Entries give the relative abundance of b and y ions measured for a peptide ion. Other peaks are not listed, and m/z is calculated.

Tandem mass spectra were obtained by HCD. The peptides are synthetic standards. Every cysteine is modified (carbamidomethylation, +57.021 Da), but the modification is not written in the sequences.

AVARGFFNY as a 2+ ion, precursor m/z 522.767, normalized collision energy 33
[171.113,37] b(2)
[182.081,95] y(1)
[242.150,3] b(3)
[296.124,26] y(2)
[301.674,2] b(6)^2
[375.208,2] b(7)^2
[398.251,19] b(4)
[432.230,5] b(8)^2
[443.193,2] y(3)
[455.272,8] b(5)
[602.341,73] b(6)
[749.409,97] b(7)
[803.383,5] y(6)
[863.452,100] b(8)
[874.421,51] y(7)
[973.489,3] y(8)

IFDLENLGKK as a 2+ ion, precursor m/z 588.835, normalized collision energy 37
[147.113,15] y(1)
[261.160,23] b(2)
[275.208,15] y(2)
[332.229,42] y(3)
[376.187,38] b(3)
[401.245,6] y(7)^2
[445.313,25] y(4)
[458.759,6] y(8)^2
[532.293,13] y(9)^2
[559.356,37] y(5)
[688.399,36] y(6)
[732.356,5] b(6)
[801.483,46] y(7)
[916.510,100] y(8)
[1063.578,48] y(9)

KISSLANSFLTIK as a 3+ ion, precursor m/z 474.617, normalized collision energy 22
[147.113,12] y(1)
[260.197,8] y(2)
[300.689,12] b(6)^2
[311.202,4] y(5)^2
[354.718,8] y(6)^2
[357.711,4] b(7)^2
[361.245,24] y(3)
[401.227,16] b(8)^2
[411.740,16] y(7)^2
[416.250,20] b(4)
[529.334,100] b(5)
[600.372,52] b(6)
[621.397,40] y(5)
[708.429,48] y(6)
[714.414,16] b(7)
[801.446,8] b(8)
[822.472,44] y(7)
[893.509,8] y(8)

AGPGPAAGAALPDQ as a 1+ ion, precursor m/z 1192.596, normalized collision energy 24
[359.156,6] y(3)
[380.193,1] b(5)
[451.230,3] b(6)
[472.240,2] y(4)
[522.267,6] b(7)
[579.289,3] b(8)
[650.326,10] b(9)
[671.336,5] y(7)
[721.363,17] b(10)
[742.373,3] y(8)
[834.447,100] b(11)
[910.463,4] y(10)
[931.500,1] b(12)
[1046.526,7] b(13)
[1064.537,14] y(12)

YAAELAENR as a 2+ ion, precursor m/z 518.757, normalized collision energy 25
[175.119,2] y(1)
[235.108,99] b(2)
[289.162,11] y(2)
[301.666,3] y(5)^2
[306.145,30] b(3)
[366.188,1] y(6)^2
[401.706,10] y(7)^2
[418.204,19] y(3)
[435.187,21] b(4)
[437.225,2] y(8)^2
[489.242,64] y(4)
[548.271,8] b(5)
[602.326,59] y(5)
[619.309,3] b(6)
[731.368,36] y(6)
[802.405,100] y(7)
[873.442,21] y(8)

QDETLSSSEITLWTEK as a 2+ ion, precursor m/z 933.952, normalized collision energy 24
[147.113,7] y(1)
[244.093,20] b(2)
[276.155,8] y(2)
[373.135,20] b(3)
[377.203,36] y(3)
[474.183,18] b(4)
[563.282,38] y(4)
[587.267,16] b(5)
[674.299,5] b(6)
[676.366,16] y(5)
[777.414,36] y(6)
[890.498,18] y(7)
[1019.541,13] y(8)
[1090.490,5] b(10)
[1106.573,34] y(9)
[1193.605,41] y(10)
[1280.637,100] y(11)
[1393.721,23] y(12)
[1494.769,20] y(13)
[1623.811,7] y(14)

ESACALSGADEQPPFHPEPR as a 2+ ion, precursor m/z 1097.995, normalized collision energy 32
[175.119,4] y(1)
[217.082,2] b(2)
[272.172,42] y(2)
[288.119,4] b(3)
[401.214,4] y(3)
[448.150,7] b(4)
[498.267,65] y(4)
[519.187,10] b(5)
[617.304,2] y(10)^2
[632.271,5] b(6)
[635.326,22] y(5)
[719.303,3] b(7)
[776.324,1] b(8)
[782.363,7] y(14)^2
[838.905,3] y(15)^2
[847.361,3] b(9)
[874.424,3] y(16)^2
[879.447,17] y(7)
[954.439,4] y(17)^2
[962.388,2] b(10)
[976.500,100] y(8)
[989.957,2] y(18)^2
[1033.473,1] y(19)^2
[1091.431,2] b(11)
[1104.558,13] y(9)
[1219.490,3] b(12)
[1233.601,19] y(10)
[1348.628,14] y(11)
[1419.665,7] y(12)
[1476.687,26] y(13)
[1563.719,34] y(14)
[1676.803,12] y(15)
[1697.722,5] b(16)
[1747.840,5] y(16)
[1923.818,2] b(18)

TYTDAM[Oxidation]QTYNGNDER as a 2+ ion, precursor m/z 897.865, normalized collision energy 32
[175.119,20] y(1)
[265.118,54] b(2)
[304.162,80] y(2)
[366.166,11] b(3)
[419.188,8] y(3)
[481.193,8] b(4)
[533.231,8] y(4)
[548.736,2] y(9)^2
[552.230,10] b(5)
[590.253,54] y(5)
[622.254,4] y(10)^2
[699.265,3] b(6)
[704.296,53] y(6)
[827.324,3] b(7)
[867.359,73] y(7)
[968.407,100] y(8)
[1096.465,71] y(9)
[1243.501,31] y(10)
[1314.538,18] y(11)
[1429.565,16] y(12)
[1530.613,16] y(13)

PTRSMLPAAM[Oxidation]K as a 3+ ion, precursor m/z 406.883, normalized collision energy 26
[147.113,8] y(1)
[199.108,1] b(2)
[221.624,4] b(4)^2
[267.141,80] y(5)^2
[287.144,41] b(5)^2
[294.148,6] y(2)
[323.683,2] y(6)^2
[343.686,28] b(6)^2
[355.209,3] b(3)
[365.185,12] y(3)
[392.213,7] b(7)^2
[427.731,4] b(8)^2
[436.222,20] y(4)
[442.241,4] b(4)
[463.250,4] b(9)^2
[510.770,2] y(9)^2
[533.275,100] y(5)
[561.294,19] y(10)^2
[573.281,71] b(5)
[646.359,3] y(6)
[686.365,50] b(6)
[854.455,1] b(8)

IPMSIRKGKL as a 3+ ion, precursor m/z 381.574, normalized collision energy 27
[132.102,1] y(1)
[401.269,5] y(7)^2
[466.789,21] y(8)^2
[506.310,4] b(9)^2
[515.315,100] y(9)^2
[601.414,1] y(5)
[801.531,11] y(7)
[932.571,5] y(8)

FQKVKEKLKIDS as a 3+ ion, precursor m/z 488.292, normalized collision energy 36
[106.050,55] y(1)
[221.077,70] y(2)
[276.134,79] b(2)
[334.161,17] y(3)
[352.221,7] y(6)^2
[380.721,6] b(6)^2
[404.229,9] b(3)
[462.256,56] y(4)
[480.790,34] y(8)^2
[503.298,33] b(4)
[530.324,26] y(9)^2
[565.358,15] b(9)^2
[575.340,52] y(5)
[594.372,100] y(10)^2
[621.900,9] b(10)^2
[658.401,22] y(11)^2
[703.435,42] y(6)
[760.435,5] b(6)
[832.477,38] y(7)
[960.572,56] y(8)
[1059.641,25] y(9)